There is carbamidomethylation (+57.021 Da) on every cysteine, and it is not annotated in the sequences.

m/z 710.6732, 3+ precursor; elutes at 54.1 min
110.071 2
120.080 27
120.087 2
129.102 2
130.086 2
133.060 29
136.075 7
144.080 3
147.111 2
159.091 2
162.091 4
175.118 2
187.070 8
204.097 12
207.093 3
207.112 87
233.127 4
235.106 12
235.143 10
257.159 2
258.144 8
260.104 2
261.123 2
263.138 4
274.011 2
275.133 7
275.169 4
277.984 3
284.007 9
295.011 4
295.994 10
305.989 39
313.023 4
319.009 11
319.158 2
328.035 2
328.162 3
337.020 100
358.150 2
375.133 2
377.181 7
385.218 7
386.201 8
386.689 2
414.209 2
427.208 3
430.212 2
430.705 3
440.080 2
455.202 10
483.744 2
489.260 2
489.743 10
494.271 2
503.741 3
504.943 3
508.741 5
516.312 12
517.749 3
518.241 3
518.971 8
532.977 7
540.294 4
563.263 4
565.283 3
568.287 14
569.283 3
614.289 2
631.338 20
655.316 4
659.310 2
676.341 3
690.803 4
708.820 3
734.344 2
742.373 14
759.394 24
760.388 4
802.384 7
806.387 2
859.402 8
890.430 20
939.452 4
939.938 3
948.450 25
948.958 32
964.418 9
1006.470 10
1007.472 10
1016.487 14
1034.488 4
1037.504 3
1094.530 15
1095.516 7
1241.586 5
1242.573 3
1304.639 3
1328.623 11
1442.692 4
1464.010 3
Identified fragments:
m/z 147.111: y1
m/z 275.169: y2
m/z 516.312: y4
m/z 631.338: y5
m/z 759.394: y6
m/z 890.430: y7
m/z 1037.504: y8
m/z 1094.530: y9
m/z 1241.586: y10
m/z 1328.623: y11
m/z 948.450: y16²⁺
m/z 235.106: b2
m/z 802.384: b7
m/z 129.102: y1-H2O
m/z 130.086: y1-NH3
m/z 257.159: y2-H2O
m/z 258.144: y2-NH3
m/z 385.218: y3-H2O
m/z 386.201: y3-NH3
m/z 742.373: y6-NH3
m/z 939.452: y16-H2O²⁺
m/z 939.938: y16-NH3²⁺
m/z 207.112: a2
m/z 358.150: YGH internal
m/z 375.133: MQD internal
m/z 455.202: PYGH internal
m/z 568.287: PYGHL internal
m/z 655.316: PYGHLS internal
m/z 110.071: immonium H
m/z 120.080: immonium F
m/z 136.075: immonium Y
m/z 948.958: y16²⁺+i
Best match: SFPYGHLSFGFMQDLQQK
Match confidence: almost certain, 99%
PTMs: none
Protein: Macrosialin (CD68, P34810)
Location: 217-234
Protein's organism: Homo sapiens
Neutral mass: 2128.998 Da
Order not fixed by the main ion series: S1-F2, P3-L7, L15-Q16

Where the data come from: Sample source (organism): Homo sapiens. The data were collected using HCD fragmentation.